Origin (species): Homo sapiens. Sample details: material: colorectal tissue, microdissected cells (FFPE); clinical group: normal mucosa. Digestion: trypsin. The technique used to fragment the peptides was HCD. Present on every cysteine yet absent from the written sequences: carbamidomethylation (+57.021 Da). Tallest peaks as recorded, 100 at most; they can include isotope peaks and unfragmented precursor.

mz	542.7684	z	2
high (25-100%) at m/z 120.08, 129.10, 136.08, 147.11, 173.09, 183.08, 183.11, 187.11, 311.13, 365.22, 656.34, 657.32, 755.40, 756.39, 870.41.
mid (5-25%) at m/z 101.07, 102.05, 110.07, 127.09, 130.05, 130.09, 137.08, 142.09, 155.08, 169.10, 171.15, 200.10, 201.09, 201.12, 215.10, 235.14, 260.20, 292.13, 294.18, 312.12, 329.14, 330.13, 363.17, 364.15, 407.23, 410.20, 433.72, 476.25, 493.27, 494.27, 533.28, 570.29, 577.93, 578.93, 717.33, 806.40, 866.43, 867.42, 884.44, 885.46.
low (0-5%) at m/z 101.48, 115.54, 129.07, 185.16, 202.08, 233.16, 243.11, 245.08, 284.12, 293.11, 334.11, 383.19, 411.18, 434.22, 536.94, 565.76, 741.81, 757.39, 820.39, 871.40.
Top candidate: EAQVYQ(+0.98)AFK
ID confidence: 98%
Modified residues: deamidation on Q6
Elemental formula: C50H73N11O16
Monoisotopic mass: 1083.5237 Da
Error: -1.3 ppm
Bond coverage: 7 of 8
Protein's organism: Homo sapiens
Precursor neutral mass: 1083.522 Da
Peak assignments:
101.07: Imm-Q
102.05: a1
120.08: Imm-F
129.10: y1-H2O
130.09: y1-NH3
136.08: Imm-Y
137.08: Imm-Y M+1
147.11: y1
173.09: a2
183.08: b2-H2O
200.10: int AQ
201.09: b2
293.11: int YQ(+0.98)
294.18: y2
311.13: b3-H2O
312.12: b3-NH3
329.14: b3
364.15: int YQ(+0.98)A
365.22: y3
410.20: b4-H2O
411.18: b4-NH3
476.25: y4-H2O
494.27: y4
657.32: y5
756.39: y6
867.42: y7-NH3
884.44: y7